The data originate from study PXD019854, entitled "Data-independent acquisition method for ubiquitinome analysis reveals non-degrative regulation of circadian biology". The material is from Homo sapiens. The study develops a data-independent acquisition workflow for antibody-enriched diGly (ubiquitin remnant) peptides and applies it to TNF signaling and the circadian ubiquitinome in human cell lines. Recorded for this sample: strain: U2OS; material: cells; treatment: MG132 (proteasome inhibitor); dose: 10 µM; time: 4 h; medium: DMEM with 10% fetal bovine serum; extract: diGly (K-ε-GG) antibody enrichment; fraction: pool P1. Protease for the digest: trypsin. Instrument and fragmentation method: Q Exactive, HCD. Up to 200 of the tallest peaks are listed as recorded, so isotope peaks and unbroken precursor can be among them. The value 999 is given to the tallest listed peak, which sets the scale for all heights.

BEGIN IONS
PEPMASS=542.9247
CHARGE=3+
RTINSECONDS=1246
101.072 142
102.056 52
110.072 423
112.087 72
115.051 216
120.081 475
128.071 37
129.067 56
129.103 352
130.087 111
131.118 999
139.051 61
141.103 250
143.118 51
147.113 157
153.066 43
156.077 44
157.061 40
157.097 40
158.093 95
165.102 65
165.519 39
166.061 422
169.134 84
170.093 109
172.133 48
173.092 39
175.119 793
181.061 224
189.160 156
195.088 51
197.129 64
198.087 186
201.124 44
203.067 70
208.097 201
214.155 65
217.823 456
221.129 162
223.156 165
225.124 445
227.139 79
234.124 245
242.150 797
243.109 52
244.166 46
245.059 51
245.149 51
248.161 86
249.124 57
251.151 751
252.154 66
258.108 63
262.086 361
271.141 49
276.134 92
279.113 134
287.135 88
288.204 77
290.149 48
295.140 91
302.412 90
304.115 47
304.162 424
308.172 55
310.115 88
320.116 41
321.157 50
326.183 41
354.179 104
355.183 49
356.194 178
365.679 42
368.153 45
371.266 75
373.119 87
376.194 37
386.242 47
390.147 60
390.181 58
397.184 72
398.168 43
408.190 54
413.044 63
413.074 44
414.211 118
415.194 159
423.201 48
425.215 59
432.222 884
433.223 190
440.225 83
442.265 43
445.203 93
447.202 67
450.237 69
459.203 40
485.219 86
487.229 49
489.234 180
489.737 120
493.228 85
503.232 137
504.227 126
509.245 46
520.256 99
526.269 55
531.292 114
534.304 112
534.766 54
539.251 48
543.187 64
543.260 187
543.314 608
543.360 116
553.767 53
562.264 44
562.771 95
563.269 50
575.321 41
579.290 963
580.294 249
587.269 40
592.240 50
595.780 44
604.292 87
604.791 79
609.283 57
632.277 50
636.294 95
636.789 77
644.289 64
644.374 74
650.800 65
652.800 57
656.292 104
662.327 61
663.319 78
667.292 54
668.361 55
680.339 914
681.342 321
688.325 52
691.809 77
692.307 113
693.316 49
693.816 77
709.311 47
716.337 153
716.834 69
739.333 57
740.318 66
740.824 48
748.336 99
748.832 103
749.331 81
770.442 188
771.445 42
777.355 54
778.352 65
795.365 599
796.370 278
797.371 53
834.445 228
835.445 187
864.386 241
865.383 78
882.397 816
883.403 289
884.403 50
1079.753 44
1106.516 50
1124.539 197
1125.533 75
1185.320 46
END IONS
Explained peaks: {"175.12": "y1", "304.16": "y2", "432.22": "y3", "579.29": "y4", "290.15": "y4++", "680.34": "y5", "795.37": "y6", "882.40": "y7", "1124.54": "y8", "562.77": "y8++", "636.29": "y9++", "242.15": "b2", "356.19": "b3", "503.23": "b4", "158.09": "y1-NH3", "287.14": "y2-NH3", "414.21": "y3-H2O", "415.19": "y3-NH3", "562.26": "y4-NH3", "662.33": "y5-H2O", "777.36": "y6-H2O", "864.39": "y7-H2O", "1106.52": "y8-H2O", "553.77": "y8-H2O++", "604.29": "y9-CH4SO++", "748.34": "y11-H2O++", "748.83": "y11-NH3++", "225.12": "b2-NH3", "485.22": "b4-H2O", "408.19": "b6-NH3++", "214.16": "a2", "203.07": "int(SD)", "221.13": "int(TF-CO)", "243.11": "int(QN)", "249.12": "int(TF)", "258.11": "int(QE)", "262.09": "int(NM[Oxidation])", "276.13": "int(FQ)", "304.12": "int(SDT)", "390.15": "int(QNM[Oxidation])", "390.18": "int(M[Oxidation]K[GG])", "445.20": "int(K[GG]SD)", "504.23": "int(NM[Oxidation]K[GG])", "592.24": "int(M[Oxidation]K[GG]SD)", "101.07": "imm. Q", "102.06": "imm. E", "112.09": "imm. R-NH3", "120.08": "imm. F", "433.22": "y3 M+1", "563.27": "y8++ M+1", "580.29": "y4 M+1", "604.79": "y9-CH4SO++ M+1", "681.34": "y5 M+1", "749.33": "y11-NH3++ M+1", "796.37": "y6 M+1", "797.37": "y6 M+2", "865.38": "y7-H2O M+1", "883.40": "y7 M+1", "884.40": "y7 M+2", "1125.53": "y8 M+1"}
Candidate: LQNM[Oxidation]K[GG]SDTFQER
How sure: high
Close rivals: none
Error: +3.4 ppm; Bond coverage: 10 of 11; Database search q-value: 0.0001; Organism: Homo sapiens